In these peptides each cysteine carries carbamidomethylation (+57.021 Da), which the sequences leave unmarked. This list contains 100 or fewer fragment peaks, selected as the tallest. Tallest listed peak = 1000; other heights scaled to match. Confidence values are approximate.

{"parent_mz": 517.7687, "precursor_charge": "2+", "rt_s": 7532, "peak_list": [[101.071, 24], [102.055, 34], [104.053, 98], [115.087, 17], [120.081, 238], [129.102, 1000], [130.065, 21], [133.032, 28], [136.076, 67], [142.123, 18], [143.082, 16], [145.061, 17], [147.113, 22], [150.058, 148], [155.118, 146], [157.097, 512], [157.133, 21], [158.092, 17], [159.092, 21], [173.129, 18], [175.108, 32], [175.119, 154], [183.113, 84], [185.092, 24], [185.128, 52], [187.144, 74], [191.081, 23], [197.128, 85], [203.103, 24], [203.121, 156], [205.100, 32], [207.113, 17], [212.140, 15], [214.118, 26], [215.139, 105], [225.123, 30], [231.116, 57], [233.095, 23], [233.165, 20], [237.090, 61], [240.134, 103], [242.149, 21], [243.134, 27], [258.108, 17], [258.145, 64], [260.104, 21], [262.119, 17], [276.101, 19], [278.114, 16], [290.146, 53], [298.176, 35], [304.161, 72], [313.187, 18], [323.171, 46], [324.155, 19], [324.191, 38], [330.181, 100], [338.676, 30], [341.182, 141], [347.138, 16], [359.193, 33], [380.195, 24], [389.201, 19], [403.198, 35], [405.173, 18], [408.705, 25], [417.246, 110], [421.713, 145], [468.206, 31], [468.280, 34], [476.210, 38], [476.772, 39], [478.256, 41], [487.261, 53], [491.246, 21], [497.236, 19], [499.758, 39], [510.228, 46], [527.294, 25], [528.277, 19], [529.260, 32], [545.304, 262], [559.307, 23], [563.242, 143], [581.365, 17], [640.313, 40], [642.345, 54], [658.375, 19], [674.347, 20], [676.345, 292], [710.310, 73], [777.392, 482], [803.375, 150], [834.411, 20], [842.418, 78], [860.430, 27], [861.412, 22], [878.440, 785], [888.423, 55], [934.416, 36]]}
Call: (carb)-ITTMQLER [99%]
PTMs: carbamylation on the N-terminus | Elemental formula: C42H75N13O15S | Mass error: +0.2 ppm | Backbone bonds with an ion: 7 of 7 | Precursor neutral mass: 1033.523 Da
Fragment ions:
mz,ion
101.071,imm. Q
102.055,imm. E
104.053,imm. M
129.102,a1
157.097,b1
158.092,y1-NH3
175.108,internal-TT-CO
175.119,y1
185.092,internal-TT-H2O
203.103,internal-TT
205.100,internal-TM-CO
215.139,internal-LE-CO
225.123,internal-LE-H2O
233.095,internal-TM
240.134,b2-H2O
242.149,internal-QL
243.134,internal-LE
258.145,b2
260.104,internal-MQ
304.161,y2
338.676,y5 2+
341.182,b3-H2O
359.193,b3
380.195,y6-H2O 2+
389.201,y6 2+
417.246,y3
527.294,y4-H2O
528.277,y4-NH3
545.304,y4
676.345,y5
777.392,y6
861.412,y7-NH3
878.440,y7

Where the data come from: Sampled organism(s): Homo sapiens. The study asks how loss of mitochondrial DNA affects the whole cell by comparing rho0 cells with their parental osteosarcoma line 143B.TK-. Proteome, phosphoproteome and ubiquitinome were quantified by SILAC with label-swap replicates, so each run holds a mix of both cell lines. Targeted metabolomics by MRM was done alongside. Sample conditions: material: cells; strain: 143B.TK- and its rho0 derivative (mixed); method: SILAC labelling, Q Exactive; silac mix: rho0 cells versus parental 143B.TK- cells. Proteolysis was carried out with trypsin. Fragmentation was carried out by HCD.